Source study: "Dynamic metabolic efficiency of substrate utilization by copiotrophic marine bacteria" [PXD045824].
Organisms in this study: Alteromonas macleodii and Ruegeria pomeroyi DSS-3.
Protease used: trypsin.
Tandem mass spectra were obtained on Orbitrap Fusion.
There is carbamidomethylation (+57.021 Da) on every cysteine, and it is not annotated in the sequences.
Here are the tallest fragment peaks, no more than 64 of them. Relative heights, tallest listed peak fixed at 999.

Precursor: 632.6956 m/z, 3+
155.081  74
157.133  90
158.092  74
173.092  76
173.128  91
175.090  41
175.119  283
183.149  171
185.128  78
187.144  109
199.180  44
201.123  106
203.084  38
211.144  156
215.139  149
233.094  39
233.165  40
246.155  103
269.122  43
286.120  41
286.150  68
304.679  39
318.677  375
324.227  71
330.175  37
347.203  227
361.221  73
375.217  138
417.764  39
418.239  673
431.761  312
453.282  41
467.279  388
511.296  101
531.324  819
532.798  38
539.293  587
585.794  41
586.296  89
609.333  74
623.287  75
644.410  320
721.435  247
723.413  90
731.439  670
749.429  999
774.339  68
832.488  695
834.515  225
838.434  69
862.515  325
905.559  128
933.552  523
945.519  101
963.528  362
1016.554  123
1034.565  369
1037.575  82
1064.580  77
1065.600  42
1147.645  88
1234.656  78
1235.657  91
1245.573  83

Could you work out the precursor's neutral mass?
Evaluating 3 × (m/z − 1.00728) gives 1895.065 Da.

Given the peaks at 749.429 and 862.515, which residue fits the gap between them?
Difference 113.086, in line with leucine or isoleucine (L/I) (residue mass 113.084).

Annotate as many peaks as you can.
175.119 y1, 246.155 y2, 347.203 y3, 418.239 y4, 531.324 y5, 644.410 y6, 731.439 y7, 832.488 y8, 963.528 y9, 1034.565 y10, 1147.645 y11, 286.150 b2, 539.293 b5, 318.677 b6^2, 749.429 b7, 375.217 b7^2, 862.515 b8, 431.761 b8^2, 933.552 b9, 467.279 b9^2, 532.798 b10^2, 158.092 y1-NH3, 330.175 y3-NH3, 945.519 y9-H2O, 1016.554 y10-H2O, 269.122 b2-NH3, 1234.656 b12-H2O, 511.296 a5, 721.435 a7, 834.515 a8, 905.559 a9, 155.081 int PG, 157.133 int IA-CO, 173.092 int AT, 173.128 int SL-CO, 175.090 int AM-CO, 183.149 int PI-CO, 185.128 int IA, 201.123 int SL, 203.084 int AM, 211.144 int PI, 233.094 int MT, 324.227 int PII, 1235.657 b12-H2O isotope

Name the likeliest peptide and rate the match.
1. ERPGVPIIAMTSLLATAR, near certain

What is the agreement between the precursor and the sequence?
Error in ppm: -0.7 (calculated m/z 632.6960).

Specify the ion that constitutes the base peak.
The ion b7 accounts for m/z 749.429: the first 7 residues (ERPGVPI), charge 1+.

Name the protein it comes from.
Pyruvate kinase (pyk, Q5LMG3, Ruegeria pomeroyi), residues 389 to 406.